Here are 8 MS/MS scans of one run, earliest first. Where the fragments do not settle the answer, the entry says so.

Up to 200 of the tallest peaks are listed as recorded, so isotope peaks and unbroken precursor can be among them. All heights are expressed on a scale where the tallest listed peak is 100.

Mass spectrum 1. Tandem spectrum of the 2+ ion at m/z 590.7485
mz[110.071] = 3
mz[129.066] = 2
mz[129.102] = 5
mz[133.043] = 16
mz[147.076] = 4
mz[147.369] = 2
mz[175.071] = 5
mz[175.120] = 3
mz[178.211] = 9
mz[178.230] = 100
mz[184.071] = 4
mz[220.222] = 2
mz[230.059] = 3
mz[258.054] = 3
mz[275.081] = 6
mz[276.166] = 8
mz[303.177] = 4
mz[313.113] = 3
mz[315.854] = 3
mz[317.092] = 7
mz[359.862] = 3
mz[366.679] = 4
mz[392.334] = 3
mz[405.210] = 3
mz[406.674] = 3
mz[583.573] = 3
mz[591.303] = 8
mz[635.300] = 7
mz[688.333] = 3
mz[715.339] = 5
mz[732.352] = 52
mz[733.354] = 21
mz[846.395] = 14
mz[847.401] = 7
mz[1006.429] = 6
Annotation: imm C(cam) at 133.043, a2 at 147.076, b2 at 175.071, y1 at 175.120, y2 at 276.166, b3-H2O at 317.092, y6^2+ at 366.679, y3 at 405.210, y5 at 635.300, y6 at 732.352, y6 isotope at 733.354, y7 at 846.395, y7 isotope at 847.401, y8 at 1006.429
Assignment: SSC(cam)NPTEETR (confidence 0.99)
Mods: carbamidomethylation on C3 | Observed mass: 1179.482 Da | Termini: one end was not made by the enzyme

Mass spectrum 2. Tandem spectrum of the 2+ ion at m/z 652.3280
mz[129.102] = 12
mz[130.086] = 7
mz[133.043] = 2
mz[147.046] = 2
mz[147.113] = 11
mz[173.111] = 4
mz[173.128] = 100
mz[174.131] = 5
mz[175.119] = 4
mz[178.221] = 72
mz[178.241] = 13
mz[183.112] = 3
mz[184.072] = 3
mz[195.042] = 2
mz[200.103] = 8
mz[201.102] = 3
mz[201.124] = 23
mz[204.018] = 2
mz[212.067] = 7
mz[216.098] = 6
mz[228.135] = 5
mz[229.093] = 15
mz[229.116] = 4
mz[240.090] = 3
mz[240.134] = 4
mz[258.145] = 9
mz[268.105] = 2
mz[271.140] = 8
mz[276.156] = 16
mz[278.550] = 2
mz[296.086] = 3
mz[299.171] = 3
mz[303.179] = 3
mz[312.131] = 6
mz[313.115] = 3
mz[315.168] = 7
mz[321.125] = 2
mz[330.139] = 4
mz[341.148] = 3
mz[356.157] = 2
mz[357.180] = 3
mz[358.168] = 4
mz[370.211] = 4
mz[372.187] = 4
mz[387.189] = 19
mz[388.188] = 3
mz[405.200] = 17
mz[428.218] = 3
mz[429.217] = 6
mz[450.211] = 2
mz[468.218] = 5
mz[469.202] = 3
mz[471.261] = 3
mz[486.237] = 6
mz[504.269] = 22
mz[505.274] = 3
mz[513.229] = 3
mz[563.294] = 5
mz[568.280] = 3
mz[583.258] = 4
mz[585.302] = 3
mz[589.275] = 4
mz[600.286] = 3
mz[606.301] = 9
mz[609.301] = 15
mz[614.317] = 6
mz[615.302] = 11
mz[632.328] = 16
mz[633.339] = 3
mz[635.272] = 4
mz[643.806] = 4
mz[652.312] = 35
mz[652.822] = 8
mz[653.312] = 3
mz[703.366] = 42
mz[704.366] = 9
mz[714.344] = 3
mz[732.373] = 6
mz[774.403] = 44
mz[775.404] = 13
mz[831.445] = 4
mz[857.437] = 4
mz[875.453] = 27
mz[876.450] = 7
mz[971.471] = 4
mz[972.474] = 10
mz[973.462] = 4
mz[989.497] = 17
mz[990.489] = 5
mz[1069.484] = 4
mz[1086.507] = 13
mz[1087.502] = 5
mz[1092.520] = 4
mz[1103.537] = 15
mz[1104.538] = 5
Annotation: y1-H2O at 129.102, y1-NH3 at 130.086, y1 at 147.113, a2 at 173.128, a2 isotope at 174.131, b2-H2O at 183.112, int AQ at 200.103, b2 at 201.124, int NT at 216.098, int LN at 228.135, int NN at 229.093, y2-H2O at 258.145, int AAQ at 271.140, y2 at 276.156, int AQV at 299.171, b3 at 315.168, int QVE at 357.180, int AAQV at 370.211, int TAAQ at 372.187, y3-H2O at 387.189, y3 at 405.200, int AQVE at 428.218, y4 at 504.269, y4 isotope at 505.274, b5-NH3 at 513.229, y5-H2O at 614.317, y5-NH3 at 615.302, y5 at 632.328, y6 at 703.366, y6 isotope at 704.366, y7 at 774.403, y7 isotope at 775.404, y8-H2O at 857.437, y8 at 875.453, y8 isotope at 876.450, y9-NH3 at 972.474, y9 at 989.497, y10-NH3 at 1086.507, y10-NH3 isotope at 1087.502, y10 at 1103.537, y10 isotope at 1104.538
Assignment: SLNNTAAQVEEK (confidence 0.99)
Mods: none | Observed mass: 1302.641 Da | Termini: one end was not made by the enzyme

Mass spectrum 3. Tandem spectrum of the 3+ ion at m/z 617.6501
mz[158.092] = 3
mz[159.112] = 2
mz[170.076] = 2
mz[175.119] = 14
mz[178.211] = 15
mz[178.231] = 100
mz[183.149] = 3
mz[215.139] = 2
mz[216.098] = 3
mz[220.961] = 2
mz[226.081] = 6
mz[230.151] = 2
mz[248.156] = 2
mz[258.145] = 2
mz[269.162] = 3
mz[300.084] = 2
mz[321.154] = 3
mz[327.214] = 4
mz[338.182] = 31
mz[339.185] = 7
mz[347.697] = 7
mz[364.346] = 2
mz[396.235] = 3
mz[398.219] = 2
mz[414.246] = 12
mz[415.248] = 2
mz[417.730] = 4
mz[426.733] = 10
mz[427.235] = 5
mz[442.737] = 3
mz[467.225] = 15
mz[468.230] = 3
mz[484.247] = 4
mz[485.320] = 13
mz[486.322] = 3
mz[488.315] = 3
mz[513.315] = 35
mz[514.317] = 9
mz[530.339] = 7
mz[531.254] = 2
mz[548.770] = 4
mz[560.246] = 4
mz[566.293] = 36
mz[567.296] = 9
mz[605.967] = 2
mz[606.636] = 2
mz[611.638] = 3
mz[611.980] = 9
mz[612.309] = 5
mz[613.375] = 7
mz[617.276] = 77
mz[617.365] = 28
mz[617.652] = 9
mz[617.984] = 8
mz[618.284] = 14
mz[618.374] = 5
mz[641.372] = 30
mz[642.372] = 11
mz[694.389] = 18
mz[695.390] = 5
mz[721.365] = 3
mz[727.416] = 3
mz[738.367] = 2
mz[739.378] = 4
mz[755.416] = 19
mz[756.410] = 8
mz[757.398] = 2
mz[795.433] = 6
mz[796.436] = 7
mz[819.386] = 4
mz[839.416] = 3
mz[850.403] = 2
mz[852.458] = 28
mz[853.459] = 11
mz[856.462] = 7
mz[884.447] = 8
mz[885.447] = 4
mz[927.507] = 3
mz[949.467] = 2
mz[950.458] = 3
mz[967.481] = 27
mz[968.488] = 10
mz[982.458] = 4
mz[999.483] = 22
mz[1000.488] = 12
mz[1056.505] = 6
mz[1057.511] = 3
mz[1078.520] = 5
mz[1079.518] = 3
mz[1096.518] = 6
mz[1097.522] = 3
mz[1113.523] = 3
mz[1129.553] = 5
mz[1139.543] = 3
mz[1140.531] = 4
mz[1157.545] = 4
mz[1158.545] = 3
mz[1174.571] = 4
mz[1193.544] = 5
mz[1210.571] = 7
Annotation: y1-NH3 at 158.092, y1 at 175.119, int TK at 230.151, b4-H2O^2+ at 248.156, y2-NH3 at 321.154, b2 at 327.214, y2 at 338.182, y2 isotope at 339.185, y5^2+ at 347.697, b3-H2O at 396.235, y6^2+ at 398.219, b3 at 414.246, b3 isotope at 415.248, y7-H2O^2+ at 417.730, y7^2+ at 426.733, y7^2+ isotope at 427.235, b7^2+ at 442.737, y3 at 467.225, y3 isotope at 468.230, y8^2+ at 484.247, a4 at 485.320, a4 isotope at 486.322, b4 at 513.315, b4 isotope at 514.317, y9^2+ at 548.770, y4 at 566.293, y4 isotope at 567.296, precursor-NH3^3+ at 611.980, precursor-NH3^3+ isotope at 612.309, a5 at 613.375, precursor^3+ at 617.652, precursor^3+ isotope at 617.984, b5 at 641.372, b5 isotope at 642.372, y5 at 694.389, y5 isotope at 695.390, a6 at 727.416, b6 at 755.416, y6 at 795.433, y7 at 852.458, y7 isotope at 853.459, y8-H2O at 949.467, y8-NH3 at 950.458, y8 at 967.481, y8 isotope at 968.488, b8-NH3 at 982.458, b8 at 999.483, b8 isotope at 1000.488, b9 at 1056.505, b9 isotope at 1057.511, y9-H2O at 1078.520, y9-H2O isotope at 1079.518, y9 at 1096.518, y9 isotope at 1097.522, a10 at 1129.553, b10-H2O at 1139.543, b10-NH3 at 1140.531, b10 at 1157.545, b10 isotope at 1158.545, y10-NH3 at 1193.544, y10 at 1210.571
Assignment: (cam)-RISVQNEDGTKVEYR (confidence 0.70)
Observed mass: 1849.928 Da

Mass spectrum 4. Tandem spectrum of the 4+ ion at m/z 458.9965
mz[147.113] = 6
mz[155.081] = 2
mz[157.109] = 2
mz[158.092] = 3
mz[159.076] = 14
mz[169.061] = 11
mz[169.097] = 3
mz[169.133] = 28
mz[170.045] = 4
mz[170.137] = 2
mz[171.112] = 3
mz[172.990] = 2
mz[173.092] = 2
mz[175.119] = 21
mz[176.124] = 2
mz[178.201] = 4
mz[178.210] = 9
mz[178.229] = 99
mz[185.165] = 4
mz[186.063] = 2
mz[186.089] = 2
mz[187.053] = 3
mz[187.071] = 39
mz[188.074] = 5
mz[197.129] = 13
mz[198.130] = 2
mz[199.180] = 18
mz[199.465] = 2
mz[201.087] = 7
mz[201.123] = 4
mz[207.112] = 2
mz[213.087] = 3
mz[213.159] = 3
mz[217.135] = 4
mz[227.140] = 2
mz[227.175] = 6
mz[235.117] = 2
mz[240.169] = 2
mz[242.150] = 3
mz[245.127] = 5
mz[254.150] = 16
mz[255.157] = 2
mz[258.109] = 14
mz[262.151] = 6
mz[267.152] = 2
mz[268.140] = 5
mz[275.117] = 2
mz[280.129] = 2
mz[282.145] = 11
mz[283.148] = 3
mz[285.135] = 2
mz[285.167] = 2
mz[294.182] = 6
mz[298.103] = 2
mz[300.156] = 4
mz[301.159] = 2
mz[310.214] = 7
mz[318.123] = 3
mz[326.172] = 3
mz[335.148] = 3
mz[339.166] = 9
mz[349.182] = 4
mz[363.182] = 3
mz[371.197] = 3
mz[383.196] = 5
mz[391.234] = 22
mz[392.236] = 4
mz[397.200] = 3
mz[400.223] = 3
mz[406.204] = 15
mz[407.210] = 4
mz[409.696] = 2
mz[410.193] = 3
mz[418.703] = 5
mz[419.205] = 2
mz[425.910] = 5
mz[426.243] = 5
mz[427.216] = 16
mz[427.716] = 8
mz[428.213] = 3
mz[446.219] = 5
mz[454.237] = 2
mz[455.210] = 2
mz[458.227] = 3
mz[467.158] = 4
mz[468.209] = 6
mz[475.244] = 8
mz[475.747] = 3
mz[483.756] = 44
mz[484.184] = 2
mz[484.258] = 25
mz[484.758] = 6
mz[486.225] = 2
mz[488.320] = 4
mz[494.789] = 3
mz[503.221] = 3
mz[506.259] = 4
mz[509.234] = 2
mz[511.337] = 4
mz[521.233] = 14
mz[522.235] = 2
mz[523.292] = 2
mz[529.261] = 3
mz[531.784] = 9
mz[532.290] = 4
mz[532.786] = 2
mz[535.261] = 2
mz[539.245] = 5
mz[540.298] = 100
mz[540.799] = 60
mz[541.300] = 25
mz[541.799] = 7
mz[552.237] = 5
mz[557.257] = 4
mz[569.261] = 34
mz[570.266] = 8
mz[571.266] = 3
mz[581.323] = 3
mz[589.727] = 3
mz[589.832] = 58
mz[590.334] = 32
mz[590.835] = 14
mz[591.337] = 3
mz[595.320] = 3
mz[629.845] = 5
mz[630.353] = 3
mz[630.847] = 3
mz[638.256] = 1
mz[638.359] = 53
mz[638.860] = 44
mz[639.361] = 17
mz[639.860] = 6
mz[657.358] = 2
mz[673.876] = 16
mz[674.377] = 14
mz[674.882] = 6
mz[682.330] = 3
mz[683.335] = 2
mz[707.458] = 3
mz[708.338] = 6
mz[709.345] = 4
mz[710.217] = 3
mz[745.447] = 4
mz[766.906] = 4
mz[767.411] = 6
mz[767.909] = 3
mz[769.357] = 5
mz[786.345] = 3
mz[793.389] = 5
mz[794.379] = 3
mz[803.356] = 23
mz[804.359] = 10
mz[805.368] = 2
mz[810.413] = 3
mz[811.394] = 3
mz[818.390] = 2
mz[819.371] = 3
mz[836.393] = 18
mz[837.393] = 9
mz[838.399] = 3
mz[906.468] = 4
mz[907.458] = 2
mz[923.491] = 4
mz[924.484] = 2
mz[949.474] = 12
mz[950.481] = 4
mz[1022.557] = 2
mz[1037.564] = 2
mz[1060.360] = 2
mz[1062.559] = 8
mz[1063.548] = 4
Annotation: y1-H2O at 157.109, y1-NH3 at 158.092, a2 at 159.076, b2-H2O at 169.061, int AP at 169.097, int PV-CO at 169.133, int PV-CO isotope at 170.137, int GI at 171.112, int EA-CO at 173.092, y1 at 175.119, y1 isotope at 176.124, int VL-CO at 185.165, b2 at 187.071, b2 isotope at 188.074, int PV at 197.129, int PV isotope at 198.130, int LI-CO at 199.180, int EA at 201.087, int VL at 213.159, int LI at 227.175, int PH at 235.117, int IQ at 242.150, int GEA at 258.109, b3-H2O at 282.145, b3-H2O isotope at 283.148, y4^2+ at 285.135, int QR at 285.167, b3 at 300.156, int PVL at 310.214, y2-NH3 at 318.123, y2 at 335.148, b4-H2O at 339.166, y5^2+ at 363.182, y6-NH3^2+ at 418.703, y6-NH3^2+ isotope at 419.205, y10^3+ at 425.910, y10^3+ isotope at 426.243, y6^2+ at 427.216, y6^2+ isotope at 427.716, a5 at 458.227, b5-H2O at 468.209, y7-NH3^2+ at 475.244, y7-NH3^2+ isotope at 475.747, y7^2+ at 483.756, y7^2+ isotope at 484.258, y7^2+ 2nd isotope at 484.758, b5 at 486.225, int LIQR at 511.337, a6 at 529.261, y8-NH3^2+ at 531.784, y8-NH3^2+ isotope at 532.290, b6-H2O at 539.245, y8^2+ at 540.298, y8^2+ isotope at 540.799, y8^2+ 2nd isotope at 541.300, y8^2+ 3rd isotope at 541.799, y4-NH3 at 552.237, b6 at 557.257, y4 at 569.261, y4 isotope at 570.266, y4 2nd isotope at 571.266, y9-NH3^2+ at 581.323, y9^2+ at 589.832, y9^2+ isotope at 590.334, y9^2+ 2nd isotope at 590.835, y9^2+ 3rd isotope at 591.337, y10-NH3^2+ at 629.845, y10-NH3^2+ isotope at 630.353, y10^2+ at 638.359, y10^2+ isotope at 638.860, y10^2+ 2nd isotope at 639.361, y10^2+ 3rd isotope at 639.860, y11^2+ at 673.876, y11^2+ isotope at 674.377, y11^2+ 2nd isotope at 674.882, int PVLIQR at 707.458, y5-NH3 at 708.338, y5-NH3 isotope at 709.345, y13^2+ at 766.906, y13^2+ isotope at 767.411, y13^2+ 2nd isotope at 767.909, y6-NH3 at 836.393, y6-NH3 isotope at 837.393, y6-NH3 2nd isotope at 838.399, y7-NH3 at 949.474, y7-NH3 isotope at 950.481, y8-NH3 at 1062.559
Assignment: EGIGEAPVLIQRPHC(cam)R via the M+1 peak (confidence 0.99)
Mods: carbamidomethylation on C15 | Observed mass: 1831.957 Da (M+1 peak)

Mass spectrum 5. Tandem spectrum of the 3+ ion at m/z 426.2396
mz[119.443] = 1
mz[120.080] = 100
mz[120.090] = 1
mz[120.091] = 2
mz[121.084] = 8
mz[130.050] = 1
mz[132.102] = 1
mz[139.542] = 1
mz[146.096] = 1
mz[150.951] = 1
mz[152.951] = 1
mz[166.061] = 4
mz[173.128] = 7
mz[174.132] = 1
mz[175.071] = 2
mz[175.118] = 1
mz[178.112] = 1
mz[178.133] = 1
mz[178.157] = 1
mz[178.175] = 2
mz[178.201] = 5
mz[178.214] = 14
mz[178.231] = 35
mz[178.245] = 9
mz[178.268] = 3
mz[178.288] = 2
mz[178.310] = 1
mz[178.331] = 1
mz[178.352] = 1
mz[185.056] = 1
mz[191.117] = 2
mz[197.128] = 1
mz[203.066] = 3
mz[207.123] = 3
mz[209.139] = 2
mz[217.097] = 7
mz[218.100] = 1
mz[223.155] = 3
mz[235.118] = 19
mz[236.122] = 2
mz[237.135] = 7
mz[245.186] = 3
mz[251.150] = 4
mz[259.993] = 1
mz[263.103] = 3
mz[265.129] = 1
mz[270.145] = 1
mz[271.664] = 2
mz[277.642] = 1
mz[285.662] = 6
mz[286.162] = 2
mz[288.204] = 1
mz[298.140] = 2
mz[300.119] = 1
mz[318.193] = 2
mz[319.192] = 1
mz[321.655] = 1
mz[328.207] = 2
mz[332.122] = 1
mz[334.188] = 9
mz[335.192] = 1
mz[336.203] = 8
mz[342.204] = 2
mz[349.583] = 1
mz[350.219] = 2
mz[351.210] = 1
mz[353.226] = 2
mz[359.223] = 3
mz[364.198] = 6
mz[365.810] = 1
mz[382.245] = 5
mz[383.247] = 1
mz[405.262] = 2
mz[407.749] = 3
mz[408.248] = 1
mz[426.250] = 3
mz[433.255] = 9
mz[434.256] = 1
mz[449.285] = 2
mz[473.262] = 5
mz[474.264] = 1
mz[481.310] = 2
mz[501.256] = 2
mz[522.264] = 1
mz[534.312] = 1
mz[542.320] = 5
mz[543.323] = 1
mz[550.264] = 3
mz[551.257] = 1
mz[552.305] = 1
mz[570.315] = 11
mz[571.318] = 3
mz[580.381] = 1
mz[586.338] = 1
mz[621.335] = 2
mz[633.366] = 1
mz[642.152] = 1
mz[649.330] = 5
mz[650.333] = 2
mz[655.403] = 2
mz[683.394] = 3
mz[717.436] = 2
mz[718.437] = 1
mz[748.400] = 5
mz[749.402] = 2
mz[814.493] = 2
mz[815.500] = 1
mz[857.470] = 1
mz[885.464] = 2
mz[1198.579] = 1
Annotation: imm F at 120.080, imm F isotope at 121.084, y1 at 132.102, y2 at 245.186, b2 at 263.103, b3-H2O at 332.122, int PHV at 334.188, int PHV isotope at 335.192, int HVV at 336.203, int VHI at 350.219, y6^2+ at 359.223, y3 at 382.245, y3 isotope at 383.247, y7^2+ at 407.749, y7^2+ isotope at 408.248, int PHVV at 433.255, int PHVV isotope at 434.256, int VVHI at 449.285, int HVVH at 473.262, int HVVH isotope at 474.264, y4 at 481.310, int PHVVH at 570.315, int PHVVH isotope at 571.318, y5 at 580.381, int PHVVHI at 683.394, y6 at 717.436, y6 isotope at 718.437, y7 at 814.493, y7 isotope at 815.500
Assignment: FDSLPHVVHIL (confidence 0.98)
Mods: none | Observed mass: 1275.697 Da | Termini: one end was not made by the enzyme

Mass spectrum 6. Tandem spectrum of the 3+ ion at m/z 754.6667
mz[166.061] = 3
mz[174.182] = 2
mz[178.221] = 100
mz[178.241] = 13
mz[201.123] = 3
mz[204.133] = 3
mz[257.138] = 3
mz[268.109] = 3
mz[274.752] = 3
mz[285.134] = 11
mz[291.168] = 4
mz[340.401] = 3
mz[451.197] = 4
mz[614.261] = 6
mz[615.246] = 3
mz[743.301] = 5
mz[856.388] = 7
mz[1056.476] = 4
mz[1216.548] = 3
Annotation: y2 at 204.133, a2 at 257.138, b2 at 285.134, y3 at 291.168, y4 at 451.197, y5 at 614.261, y6 at 743.301, y7 at 856.388, y10 at 1216.548
Assignment: FHIDM(ox)HTFC(cam)TVLEYC(cam)SGK via the M+1 peak (confidence 0.90)
Mods: oxidation on M5, carbamidomethylation on C9 and carbamidomethylation on C15 | Observed mass: 2260.978 Da (M+1 peak)

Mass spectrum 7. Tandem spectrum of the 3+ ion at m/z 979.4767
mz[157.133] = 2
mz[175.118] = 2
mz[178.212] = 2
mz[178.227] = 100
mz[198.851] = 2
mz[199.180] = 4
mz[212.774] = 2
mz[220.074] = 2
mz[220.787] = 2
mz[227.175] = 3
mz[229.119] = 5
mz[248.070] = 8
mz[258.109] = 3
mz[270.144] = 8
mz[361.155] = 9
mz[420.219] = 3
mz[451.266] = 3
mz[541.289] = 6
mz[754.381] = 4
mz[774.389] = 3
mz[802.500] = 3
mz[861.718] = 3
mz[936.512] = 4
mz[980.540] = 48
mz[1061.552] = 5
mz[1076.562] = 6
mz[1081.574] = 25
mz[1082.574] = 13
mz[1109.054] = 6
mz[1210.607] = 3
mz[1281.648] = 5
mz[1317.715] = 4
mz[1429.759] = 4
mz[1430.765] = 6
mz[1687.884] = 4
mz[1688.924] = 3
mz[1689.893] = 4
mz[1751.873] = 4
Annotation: y1 at 175.118, a2 at 220.074, b2 at 248.070, b3 at 361.155, y9^2+ at 541.289, y6 at 774.389, y9 at 1081.574, y9 isotope at 1082.574, y10 at 1210.607, y11 at 1281.648
Assignment: SC(cam)LMIDPTEHPM(ox)LLAEPPLNTQQQR via the M+1 peak (confidence 0.45); or SC(cam)LM(ox)IDPTEHPMLLAEPPLNTQQQR via the M+1 peak (confidence 0.40)
Too few site-determining ions to place the modification firmly.
Observed mass: 2935.408 Da (M+1 peak)

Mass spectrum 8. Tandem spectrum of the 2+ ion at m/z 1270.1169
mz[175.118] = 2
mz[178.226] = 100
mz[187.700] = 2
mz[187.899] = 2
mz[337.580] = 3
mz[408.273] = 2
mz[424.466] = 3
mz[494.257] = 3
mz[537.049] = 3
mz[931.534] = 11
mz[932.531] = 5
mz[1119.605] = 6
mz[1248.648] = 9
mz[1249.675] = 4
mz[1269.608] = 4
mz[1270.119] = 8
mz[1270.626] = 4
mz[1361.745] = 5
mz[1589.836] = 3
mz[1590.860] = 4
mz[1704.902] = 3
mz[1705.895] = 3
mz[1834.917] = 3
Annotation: y1 at 175.118, y8 at 931.534, y8 isotope at 932.531, y10 at 1119.605, y11 at 1248.648, precursor^2+ at 1269.608, precursor^2+ isotope at 1270.119, precursor^2+ 2nd isotope at 1270.626, y12 at 1361.745, y14 at 1589.836, y15 at 1704.902, y15 isotope at 1705.895
Assignment: SSASEDKEDDLLESTPLSAFIQR via the M+1 peak (confidence 0.90)
Mods: none | Observed mass: 2538.219 Da (M+1 peak)

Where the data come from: Species sampled: Arabidopsis thaliana. Recorded for this sample: strain: Col-0; method: IP-MS, 140 min gradient, Orbitrap. Proteolytic enzyme: trypsin. The fragmentation method was HCD.